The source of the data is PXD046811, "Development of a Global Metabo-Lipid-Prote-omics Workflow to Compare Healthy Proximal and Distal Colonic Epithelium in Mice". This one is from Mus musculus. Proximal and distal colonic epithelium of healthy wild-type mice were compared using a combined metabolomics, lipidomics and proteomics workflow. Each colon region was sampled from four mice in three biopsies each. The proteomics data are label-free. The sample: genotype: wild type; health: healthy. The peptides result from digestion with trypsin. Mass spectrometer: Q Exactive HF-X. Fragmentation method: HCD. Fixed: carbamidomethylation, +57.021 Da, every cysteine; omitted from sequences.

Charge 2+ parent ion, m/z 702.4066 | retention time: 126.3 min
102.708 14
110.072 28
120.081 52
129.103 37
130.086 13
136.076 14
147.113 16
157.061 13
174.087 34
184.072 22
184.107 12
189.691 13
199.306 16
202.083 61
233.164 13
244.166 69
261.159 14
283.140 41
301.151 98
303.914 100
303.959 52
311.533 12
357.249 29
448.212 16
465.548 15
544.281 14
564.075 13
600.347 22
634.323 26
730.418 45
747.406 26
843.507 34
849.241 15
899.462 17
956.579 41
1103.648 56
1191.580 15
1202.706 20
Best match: NSVFLIEMLLPK
Match probability: 0.90
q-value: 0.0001
Protein: Diamine oxidase [copper-containing] (Aoc1, Q8JZQ5)
Position in protein: 67-78
Measured neutral mass: 1402.799 Da
Peak labels: 120.081 [imm(F)]; 129.103 [y1-18]; 130.086 [y1-17]; 147.113 [y1]; 174.087 [a2]; 184.072 [b2-18]; 202.083 [b2]; 233.164 [internal FL-28]; 244.166 [y2]; 261.159 [internal FL]; 283.140 [b3-18]; 301.151 [b3]; 357.249 [y3]; 448.212 [b4]; 544.281 [b5-17]; 730.418 [y6]; 843.507 [y7]; 956.579 [y8]; 1103.648 [y9]; 1202.706 [y10]